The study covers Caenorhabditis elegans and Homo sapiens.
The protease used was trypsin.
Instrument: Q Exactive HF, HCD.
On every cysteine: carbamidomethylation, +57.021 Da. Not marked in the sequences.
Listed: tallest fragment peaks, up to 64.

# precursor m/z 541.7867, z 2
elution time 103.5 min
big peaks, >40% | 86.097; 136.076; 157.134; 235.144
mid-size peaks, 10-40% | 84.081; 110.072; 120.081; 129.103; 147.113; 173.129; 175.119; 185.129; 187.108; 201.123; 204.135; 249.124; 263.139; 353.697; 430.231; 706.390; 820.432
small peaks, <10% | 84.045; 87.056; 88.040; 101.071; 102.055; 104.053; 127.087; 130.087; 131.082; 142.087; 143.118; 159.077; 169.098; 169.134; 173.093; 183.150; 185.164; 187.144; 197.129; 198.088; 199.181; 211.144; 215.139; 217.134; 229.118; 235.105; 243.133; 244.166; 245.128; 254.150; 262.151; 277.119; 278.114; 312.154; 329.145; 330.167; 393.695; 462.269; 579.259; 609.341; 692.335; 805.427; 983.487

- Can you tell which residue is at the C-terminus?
  R, arginine.

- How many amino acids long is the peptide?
  9 residues.

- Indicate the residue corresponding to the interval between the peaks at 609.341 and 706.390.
  A difference of 97.049 is observed; it matches proline (P), residue mass 97.053.

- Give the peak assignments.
  86.097 immonium L/I | 87.056 immonium N | 120.081 immonium F | 136.076 immonium Y | 173.129 int. SL-CO | 175.119 y1 | 201.123 int. SL | 235.144 a2 | 245.128 b2-H2O | 262.151 y2 | 263.139 b2 | 278.114 int. YN | 353.697 y6 2+ | 462.269 y4 | 609.341 y5 | 706.390 y6 | 820.432 y7 | 983.487 y8

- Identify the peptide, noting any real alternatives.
  VYNPFSLSR
ID confidence: 0.99